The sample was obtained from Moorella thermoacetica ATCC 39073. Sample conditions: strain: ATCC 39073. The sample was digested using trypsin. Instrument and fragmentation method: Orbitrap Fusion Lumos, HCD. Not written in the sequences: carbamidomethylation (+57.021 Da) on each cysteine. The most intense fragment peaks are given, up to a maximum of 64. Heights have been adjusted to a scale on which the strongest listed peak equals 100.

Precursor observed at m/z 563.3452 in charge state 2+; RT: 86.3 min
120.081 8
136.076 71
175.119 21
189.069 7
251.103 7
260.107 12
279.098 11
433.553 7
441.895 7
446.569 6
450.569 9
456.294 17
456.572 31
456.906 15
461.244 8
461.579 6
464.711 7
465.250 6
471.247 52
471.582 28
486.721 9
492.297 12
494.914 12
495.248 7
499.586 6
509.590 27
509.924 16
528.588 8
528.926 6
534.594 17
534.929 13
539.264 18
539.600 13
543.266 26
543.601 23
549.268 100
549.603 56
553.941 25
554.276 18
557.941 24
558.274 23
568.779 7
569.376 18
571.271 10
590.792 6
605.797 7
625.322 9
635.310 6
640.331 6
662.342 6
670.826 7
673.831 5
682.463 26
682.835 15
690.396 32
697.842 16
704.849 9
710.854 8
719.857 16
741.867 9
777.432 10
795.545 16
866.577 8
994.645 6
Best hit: MGAALLLPALR (90%)
Elemental formula: C51H92N14O12S; Theoretical neutral mass: 1124.6740 Da; Mass error: +1.7 ppm; Matched intensity: 12%; Backbone bonds with an ion: 8 of 10; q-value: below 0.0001; Measured neutral mass: 1124.676 Da; Order taken from the database: P8-L10
What each peak is:
y1: 175.12
y4: 456.29
y5: 569.38
y6: 682.46
y7: 795.55
y8: 866.58
y10: 994.65
b2: 189.07
b3: 260.11